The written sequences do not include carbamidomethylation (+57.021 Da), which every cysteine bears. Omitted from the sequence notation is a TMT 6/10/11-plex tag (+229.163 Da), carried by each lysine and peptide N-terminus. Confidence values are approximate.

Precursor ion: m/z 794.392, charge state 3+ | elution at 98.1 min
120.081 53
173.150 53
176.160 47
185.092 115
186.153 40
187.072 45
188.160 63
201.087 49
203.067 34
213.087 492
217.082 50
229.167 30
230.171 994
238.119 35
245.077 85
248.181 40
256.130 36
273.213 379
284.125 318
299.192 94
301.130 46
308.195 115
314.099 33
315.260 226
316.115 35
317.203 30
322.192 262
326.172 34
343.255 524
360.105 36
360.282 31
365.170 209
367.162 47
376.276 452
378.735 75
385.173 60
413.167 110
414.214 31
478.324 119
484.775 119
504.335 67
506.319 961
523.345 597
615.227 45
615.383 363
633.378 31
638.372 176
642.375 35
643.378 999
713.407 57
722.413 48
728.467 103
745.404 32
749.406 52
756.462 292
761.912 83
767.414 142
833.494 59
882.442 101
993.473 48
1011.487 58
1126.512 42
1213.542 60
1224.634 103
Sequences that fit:
* IYHLPDAESDEDEDFK - 99%
Mods: only the fixed ones
Formula: C100[13C]8H159N21[15N]2O37
Monoisotopic mass: 2380.1476 Da
Intensity explained: 82%
Bonds covered: 13 of 15
Species: Mus musculus
Precursor neutral mass: 2380.154 Da
Fragment annotation:
376.276: y1+
523.345: y2+
638.372: y3+
767.414: y4+
882.442: y5+
1011.487: y6+
1126.512: y7+
1213.542: y8+
343.255: b1+
506.319: b2+
643.378: b3+
322.192: b3++
756.462: b4+
378.735: b4++
484.775: b6++
749.406: y4-H2O+
993.473: y6-H2O+
315.260: a1+
478.324: a2+
615.383: a3+
728.467: a4+
185.092: int. PD-CO
187.072: int. DA
201.087: int. AE
203.067: int. SD
213.087: int. PD
217.082: int. ES
245.077: int. DE
284.125: int. PDA
301.130: int. YH
316.115: int. DAE
326.172: int. LPD
360.105: int. DED
413.167: int. PDAE
414.214: int. YHL
615.227: int. PDAESD
120.081: F immonium
230.171: tag ion

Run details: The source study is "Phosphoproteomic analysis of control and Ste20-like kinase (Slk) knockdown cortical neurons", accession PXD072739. The material is from Mus musculus. Sample details: material: cultured cortical neurons; time: 14-15 days in vitro; medium: Basal Medium Eagle with B-27, FBS, glucose, L-glutamine; extract: phosphopeptide enrichment; mixed conditions: control vector (channels 126-128C) and Slk knockdown shRNA (channels 129N-131). The proteins had been digested by trypsin. Instrument used: Q Exactive. Fragmentation used: HCD.